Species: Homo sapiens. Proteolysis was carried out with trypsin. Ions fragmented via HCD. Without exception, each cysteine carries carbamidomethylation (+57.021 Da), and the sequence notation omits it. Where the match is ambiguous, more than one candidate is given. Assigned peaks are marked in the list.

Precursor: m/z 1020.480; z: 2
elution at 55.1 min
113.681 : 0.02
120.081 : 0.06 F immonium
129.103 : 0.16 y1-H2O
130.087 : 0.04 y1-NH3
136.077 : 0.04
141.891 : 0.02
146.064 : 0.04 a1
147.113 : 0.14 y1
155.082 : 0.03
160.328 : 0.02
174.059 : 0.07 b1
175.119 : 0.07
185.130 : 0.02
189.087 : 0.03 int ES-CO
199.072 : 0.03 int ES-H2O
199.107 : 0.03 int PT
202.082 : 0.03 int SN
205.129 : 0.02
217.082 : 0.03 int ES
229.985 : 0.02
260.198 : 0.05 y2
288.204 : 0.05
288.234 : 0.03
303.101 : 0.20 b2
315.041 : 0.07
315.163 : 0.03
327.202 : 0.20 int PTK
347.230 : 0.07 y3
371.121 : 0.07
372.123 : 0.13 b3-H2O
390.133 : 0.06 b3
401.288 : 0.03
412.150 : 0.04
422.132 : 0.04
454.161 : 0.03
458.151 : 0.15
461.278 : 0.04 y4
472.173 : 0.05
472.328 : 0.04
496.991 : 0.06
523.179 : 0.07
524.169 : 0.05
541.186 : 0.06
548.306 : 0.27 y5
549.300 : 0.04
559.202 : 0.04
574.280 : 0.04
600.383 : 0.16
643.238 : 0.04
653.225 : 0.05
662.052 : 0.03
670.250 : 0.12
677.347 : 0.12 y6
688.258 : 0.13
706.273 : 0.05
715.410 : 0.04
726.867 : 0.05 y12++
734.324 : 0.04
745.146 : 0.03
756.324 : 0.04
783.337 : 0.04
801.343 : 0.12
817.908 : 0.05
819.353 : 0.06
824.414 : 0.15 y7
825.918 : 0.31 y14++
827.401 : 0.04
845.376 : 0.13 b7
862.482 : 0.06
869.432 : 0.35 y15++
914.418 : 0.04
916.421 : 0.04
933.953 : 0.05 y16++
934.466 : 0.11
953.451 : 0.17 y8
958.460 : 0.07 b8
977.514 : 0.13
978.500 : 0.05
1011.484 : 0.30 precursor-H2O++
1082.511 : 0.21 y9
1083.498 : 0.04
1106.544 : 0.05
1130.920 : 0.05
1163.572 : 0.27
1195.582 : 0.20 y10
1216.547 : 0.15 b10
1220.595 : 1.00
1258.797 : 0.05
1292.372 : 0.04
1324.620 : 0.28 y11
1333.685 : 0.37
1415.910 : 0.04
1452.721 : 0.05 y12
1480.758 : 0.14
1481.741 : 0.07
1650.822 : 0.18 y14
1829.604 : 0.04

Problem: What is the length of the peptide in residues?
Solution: 17 amino acid residues.

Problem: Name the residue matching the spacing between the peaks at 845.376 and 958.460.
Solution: It works out to 113.084, which fits leucine or isoleucine (L/I) (residue mass 113.084).

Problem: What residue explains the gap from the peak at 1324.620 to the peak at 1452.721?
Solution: The interval measures 128.101 and matches lysine (K), residue mass 128.095.

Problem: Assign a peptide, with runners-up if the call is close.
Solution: [Acetyl]-MESPTKEIEEFESNSLK 0.99

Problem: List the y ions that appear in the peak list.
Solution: y1, y2, y3, y4, y5, y6, y7, y8, y9, y10, y11, y12, y14, y15 and y16.

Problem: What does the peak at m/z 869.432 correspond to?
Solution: m/z 869.432: y15++, the last 15 residues (SPTKEIEEFESNSLK), charge 2+.